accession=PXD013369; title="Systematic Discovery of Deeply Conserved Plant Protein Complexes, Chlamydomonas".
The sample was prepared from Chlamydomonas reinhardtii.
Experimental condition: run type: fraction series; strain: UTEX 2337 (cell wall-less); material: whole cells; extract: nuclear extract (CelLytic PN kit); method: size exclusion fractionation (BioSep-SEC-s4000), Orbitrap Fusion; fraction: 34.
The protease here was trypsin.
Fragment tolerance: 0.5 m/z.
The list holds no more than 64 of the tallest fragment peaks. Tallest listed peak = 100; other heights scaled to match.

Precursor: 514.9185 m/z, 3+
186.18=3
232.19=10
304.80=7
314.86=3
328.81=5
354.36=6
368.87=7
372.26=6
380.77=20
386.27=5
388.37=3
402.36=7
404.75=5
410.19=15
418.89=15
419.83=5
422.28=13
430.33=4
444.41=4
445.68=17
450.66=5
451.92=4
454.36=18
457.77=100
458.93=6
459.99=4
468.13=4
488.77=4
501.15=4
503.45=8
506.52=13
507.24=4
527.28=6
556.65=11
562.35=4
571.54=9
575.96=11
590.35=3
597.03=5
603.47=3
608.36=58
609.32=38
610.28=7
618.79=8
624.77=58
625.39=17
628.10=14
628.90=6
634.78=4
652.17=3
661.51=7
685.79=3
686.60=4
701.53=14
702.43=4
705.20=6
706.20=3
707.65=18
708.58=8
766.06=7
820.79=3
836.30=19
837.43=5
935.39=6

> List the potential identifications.
  GDDRFNMVWFKK - 0.99

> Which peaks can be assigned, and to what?
b(7)++ = 418.89; y(3) = 422.28; y(10)+++ = 457.77; y(4) = 608.36; y(9)++ = 628.10; b(10)++ = 634.78; b(6) = 705.20; b(6) iso1 = 706.20; y(5) = 707.65; y(5) iso1 = 708.58; b(7) = 836.30; b(7) iso1 = 837.43; b(8) = 935.39

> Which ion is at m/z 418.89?
The m/z 418.89 peak is b(7)++, meaning the first 7 residues (GDDRFNM), charge 2+.

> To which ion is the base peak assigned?
mz=457.77; ion=y(10)+++; description=the last 10 residues (DRFNMVWFKK), charge 3+

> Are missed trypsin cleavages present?
The chain stayed uncut after R4 and K11, which makes 2.